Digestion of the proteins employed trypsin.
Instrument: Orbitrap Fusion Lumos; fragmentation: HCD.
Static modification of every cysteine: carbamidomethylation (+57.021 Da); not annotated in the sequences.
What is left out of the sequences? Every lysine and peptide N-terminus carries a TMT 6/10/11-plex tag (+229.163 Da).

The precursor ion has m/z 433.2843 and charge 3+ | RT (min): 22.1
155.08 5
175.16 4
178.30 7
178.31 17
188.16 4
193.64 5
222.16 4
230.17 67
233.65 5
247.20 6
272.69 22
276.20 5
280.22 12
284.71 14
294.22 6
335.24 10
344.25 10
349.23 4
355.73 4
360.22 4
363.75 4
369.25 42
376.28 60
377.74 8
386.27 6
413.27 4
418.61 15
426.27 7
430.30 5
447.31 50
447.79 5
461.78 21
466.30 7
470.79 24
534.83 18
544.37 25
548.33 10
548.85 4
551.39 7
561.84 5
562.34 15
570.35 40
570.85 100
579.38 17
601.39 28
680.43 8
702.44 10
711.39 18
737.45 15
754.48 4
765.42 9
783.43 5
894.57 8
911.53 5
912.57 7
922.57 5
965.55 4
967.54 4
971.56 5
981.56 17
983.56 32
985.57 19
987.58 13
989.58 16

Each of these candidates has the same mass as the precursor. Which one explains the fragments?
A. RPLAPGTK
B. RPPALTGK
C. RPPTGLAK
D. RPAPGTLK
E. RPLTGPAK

Answer: E

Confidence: 99%
Peak identities: 193.64 (b1^2+), 230.17 (tag ion), 233.65 (b2-NH3^2+), 272.69 (y3^2+), 349.23 (b4^2+), 376.28 (y1), 377.74 (b5^2+), 386.27 (b1), 426.27 (b6^2+), 447.31 (y2), 447.79 (y7-H2O^2+), 466.30 (b2-NH3), 544.37 (y3), 579.38 (b3-NH3), 601.39 (y4), 680.43 (b4-NH3), 702.44 (y5), 737.45 (b5-NH3), 754.48 (b5), 894.57 (a7), 912.57 (y7), 922.57 (b7)